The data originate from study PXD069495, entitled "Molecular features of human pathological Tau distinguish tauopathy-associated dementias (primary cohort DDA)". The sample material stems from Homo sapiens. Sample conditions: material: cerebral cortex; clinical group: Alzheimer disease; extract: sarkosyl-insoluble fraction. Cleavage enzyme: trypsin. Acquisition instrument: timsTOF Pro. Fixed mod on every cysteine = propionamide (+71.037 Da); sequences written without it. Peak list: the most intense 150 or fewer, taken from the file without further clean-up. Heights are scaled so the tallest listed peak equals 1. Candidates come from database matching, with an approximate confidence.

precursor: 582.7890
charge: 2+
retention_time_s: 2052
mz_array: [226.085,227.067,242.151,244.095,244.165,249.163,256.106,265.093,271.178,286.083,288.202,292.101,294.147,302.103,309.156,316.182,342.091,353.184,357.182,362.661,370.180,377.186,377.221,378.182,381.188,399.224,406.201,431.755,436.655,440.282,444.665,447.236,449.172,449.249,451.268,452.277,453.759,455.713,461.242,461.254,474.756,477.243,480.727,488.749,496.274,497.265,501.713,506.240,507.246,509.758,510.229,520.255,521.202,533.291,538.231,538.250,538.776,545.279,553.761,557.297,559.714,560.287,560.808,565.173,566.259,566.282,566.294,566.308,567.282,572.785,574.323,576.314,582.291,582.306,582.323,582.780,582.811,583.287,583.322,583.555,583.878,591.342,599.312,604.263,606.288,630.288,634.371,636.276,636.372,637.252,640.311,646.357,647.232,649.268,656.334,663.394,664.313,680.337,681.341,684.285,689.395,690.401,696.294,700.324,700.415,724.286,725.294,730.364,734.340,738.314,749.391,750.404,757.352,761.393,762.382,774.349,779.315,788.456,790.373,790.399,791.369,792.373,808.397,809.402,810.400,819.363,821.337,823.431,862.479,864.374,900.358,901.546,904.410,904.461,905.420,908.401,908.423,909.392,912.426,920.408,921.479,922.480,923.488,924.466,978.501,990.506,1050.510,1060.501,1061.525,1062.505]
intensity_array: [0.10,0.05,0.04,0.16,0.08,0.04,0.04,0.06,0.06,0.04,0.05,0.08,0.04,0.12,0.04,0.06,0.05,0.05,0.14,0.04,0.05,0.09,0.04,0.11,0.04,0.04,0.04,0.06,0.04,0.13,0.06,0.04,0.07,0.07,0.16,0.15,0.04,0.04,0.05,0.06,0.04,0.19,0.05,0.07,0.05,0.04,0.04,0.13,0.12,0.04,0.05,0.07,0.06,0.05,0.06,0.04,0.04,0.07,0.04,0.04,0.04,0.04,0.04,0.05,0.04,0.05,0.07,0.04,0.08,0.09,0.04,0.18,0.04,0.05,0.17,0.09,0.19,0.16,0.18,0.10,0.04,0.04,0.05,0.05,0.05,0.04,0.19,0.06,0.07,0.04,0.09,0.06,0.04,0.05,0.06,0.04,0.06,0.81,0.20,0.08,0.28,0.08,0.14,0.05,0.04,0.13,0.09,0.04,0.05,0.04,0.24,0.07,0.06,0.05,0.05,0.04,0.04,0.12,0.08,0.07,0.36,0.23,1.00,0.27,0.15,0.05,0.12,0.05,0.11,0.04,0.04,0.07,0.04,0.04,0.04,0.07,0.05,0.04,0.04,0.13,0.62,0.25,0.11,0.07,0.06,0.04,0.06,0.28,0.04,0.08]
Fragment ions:
ion	m/z
b2-H2O	226.09
b2-NH3	227.07
b2	244.10
y2-NH3	271.18
y2	288.20
b3	357.18
y3	451.27
y7^2+	461.24
int. QNDY	521.20
y4	566.29
y5	680.34
y5 isotope	681.34
b6-H2O	696.29
y6-H2O	790.37
y6-NH3	791.37
y6-NH3 isotope	792.37
y6	808.40
y6 isotope	809.40
y6 2nd isotope	810.40
y7-NH3	904.46
y7	921.48
y7 isotope	922.48
y7 2nd isotope	923.49
y8	1050.51
Best hit: NEIQNDYLR
Confidence: high, 99%
Mods: none; Calculated monoisotopic mass: 1163.5571 Da; Bond coverage: 7 of 8; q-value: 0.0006; Protein's organism: Homo sapiens; Precursor neutral mass: 1163.563 Da; Termini: one end was not made by the enzyme